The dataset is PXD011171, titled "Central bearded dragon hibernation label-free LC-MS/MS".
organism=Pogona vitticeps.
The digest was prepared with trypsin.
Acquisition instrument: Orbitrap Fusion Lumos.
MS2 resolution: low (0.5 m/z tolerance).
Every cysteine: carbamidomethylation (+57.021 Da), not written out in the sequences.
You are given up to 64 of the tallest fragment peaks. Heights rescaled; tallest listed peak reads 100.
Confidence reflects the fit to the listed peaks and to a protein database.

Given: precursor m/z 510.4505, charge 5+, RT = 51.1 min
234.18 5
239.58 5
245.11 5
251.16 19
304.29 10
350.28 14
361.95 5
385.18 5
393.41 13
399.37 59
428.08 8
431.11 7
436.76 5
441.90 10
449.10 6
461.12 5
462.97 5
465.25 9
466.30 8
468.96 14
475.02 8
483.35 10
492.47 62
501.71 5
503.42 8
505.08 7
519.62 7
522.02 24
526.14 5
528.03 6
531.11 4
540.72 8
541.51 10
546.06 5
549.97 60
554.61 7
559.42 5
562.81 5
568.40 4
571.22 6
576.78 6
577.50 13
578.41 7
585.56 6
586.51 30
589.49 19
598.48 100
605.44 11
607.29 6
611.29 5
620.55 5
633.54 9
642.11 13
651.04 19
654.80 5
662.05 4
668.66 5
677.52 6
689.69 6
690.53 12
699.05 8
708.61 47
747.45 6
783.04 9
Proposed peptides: {"LHVVEKFLADGGSPDTCDEFRR": "very high"}
PTMs: only the fixed ones
Calculated mass: 2547.2176 Da
Precursor error: -0.6 ppm
Intensity explained: 34%
Backbone bonds with an ion: 7 of 21
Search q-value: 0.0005
Protein's organism: Pogona vitticeps
What each peak is: [(251.16, "b2"), (304.29, "y4++"), (350.28, "b3"), (492.47, "y7++"), (549.97, "y8++"), (598.48, "y9++"), (605.44, "b11++"), (607.29, "y4")]